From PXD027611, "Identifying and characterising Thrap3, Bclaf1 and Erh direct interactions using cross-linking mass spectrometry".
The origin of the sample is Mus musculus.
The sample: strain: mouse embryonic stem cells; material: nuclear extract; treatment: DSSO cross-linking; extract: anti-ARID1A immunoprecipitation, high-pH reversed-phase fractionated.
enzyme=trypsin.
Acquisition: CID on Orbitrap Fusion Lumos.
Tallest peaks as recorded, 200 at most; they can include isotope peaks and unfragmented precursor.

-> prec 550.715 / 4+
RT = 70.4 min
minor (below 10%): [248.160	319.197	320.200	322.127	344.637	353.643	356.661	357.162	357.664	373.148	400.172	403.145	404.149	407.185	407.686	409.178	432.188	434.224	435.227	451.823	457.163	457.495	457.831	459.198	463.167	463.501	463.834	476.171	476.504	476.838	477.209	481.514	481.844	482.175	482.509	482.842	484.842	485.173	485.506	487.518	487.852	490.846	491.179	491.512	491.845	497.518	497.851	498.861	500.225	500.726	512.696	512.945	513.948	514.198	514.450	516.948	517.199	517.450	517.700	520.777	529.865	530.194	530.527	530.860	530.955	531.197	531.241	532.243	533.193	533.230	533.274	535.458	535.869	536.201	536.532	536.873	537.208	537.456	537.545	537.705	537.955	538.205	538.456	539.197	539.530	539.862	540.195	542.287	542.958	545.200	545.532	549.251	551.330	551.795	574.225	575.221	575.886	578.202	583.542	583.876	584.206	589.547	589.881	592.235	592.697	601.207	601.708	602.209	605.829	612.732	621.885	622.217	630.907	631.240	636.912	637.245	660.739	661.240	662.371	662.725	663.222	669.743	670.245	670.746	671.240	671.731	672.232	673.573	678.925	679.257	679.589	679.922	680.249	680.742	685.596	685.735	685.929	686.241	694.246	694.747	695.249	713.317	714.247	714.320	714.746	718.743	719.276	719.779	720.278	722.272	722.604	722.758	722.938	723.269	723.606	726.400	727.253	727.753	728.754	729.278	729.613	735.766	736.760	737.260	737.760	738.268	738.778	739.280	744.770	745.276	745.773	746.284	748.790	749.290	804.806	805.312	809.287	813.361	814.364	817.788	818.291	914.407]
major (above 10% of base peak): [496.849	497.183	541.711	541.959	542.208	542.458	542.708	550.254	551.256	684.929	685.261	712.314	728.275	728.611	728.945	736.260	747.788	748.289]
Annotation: 248.160 -> y2 +TK, 319.197 -> y3 +A, 434.224 -> y4 +D, 712.314 -> y6 +YD, 356.661 -> y6 2+, 813.361 -> y7 +T, 407.185 -> y7 2+, 500.225 -> y8 2+ +W, 669.743 -> y11 2+ +DGE[Cation:Ca], 719.276 -> y12 2+ +V, 747.788 -> y13 2+ +G, 804.806 -> y14 2+ +N, 477.209 -> b4, 592.235 -> b5 +D, 531.241 -> y5-H2O, 660.739 -> y11-H2O 2+, 738.778 -> y13-H2O 2+, 739.280 -> y13-NH3 2+, 459.198 -> b4-H2O, 574.225 -> b5-H2O, 357.162 -> y6 2+ iso1, 357.664 -> y6 2+ iso2, 407.686 -> y7 2+ iso1, 500.726 -> y8 2+ iso1, 661.240 -> y11-H2O 2+ iso1, 670.245 -> y11 2+ iso1, 670.746 -> y11 2+ iso2, 713.317 -> y6 iso1, 714.320 -> y6 iso2, 719.779 -> y12 2+ iso1, 720.278 -> y12 2+ iso2, 748.289 -> y13 2+ iso1, 748.790 -> y13 2+ iso2, 749.290 -> y13 2+ iso3, 805.312 -> y14 2+ iso1, 814.364 -> y7 iso1
Ranked matches:
- QYANDNGVDGEWTYDDATK, carrying a calcium ion in place of two protons (+37.947 Da) at an undetermined site: good, 90%
Species: Streptococcus sp.